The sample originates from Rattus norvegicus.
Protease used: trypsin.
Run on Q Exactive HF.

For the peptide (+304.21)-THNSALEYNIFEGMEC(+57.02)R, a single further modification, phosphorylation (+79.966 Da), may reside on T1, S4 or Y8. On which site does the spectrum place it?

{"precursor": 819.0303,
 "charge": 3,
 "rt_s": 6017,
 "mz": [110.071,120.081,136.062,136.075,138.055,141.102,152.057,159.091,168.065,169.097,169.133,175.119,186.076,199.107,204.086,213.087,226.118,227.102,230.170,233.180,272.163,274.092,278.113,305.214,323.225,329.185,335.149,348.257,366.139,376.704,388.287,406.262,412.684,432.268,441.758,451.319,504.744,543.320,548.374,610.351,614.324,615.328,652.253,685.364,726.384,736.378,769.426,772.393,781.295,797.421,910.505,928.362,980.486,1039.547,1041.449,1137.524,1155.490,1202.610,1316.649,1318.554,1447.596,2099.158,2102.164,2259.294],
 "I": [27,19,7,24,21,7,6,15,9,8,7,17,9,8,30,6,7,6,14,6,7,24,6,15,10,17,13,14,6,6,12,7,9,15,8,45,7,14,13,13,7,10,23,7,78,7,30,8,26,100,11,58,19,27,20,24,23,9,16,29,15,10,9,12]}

The modification resides on S4; written in full, (+304.21)-THNS(+79.97)ALEYNIFEGMEC(+57.02)R. b2^2 at 272.163, b3^2 at 329.185 and b2 at 543.320 can be matched with the modification on S4, but not with it on T1. The site that agrees with b7 at 1137.524, y10 at 1318.554 and y11 at 1447.596 is S4 and not Y8.

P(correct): 99%
Matched peaks: 110.071 imm H; 120.081 imm F; 136.075 imm Y; 175.119 y1; 272.163 b2^2; 278.113 YN internal; 305.214 cleaved tag; 329.185 b3^2; 335.149 y2; 406.262 b1; 412.684 b4^2; 504.744 b6^2; 543.320 b2; 652.253 y5; 726.384 b4-H3PO4; 781.295 y6; 797.421 b5-H3PO4; 910.505 b6-H3PO4; 928.362 y7; 1039.547 b7-H3PO4; 1041.449 y8; 1137.524 b7; 1155.490 y9; 1202.610 b8-H3PO4; 1316.649 b9-H3PO4; 1318.554 y10; 1447.596 y11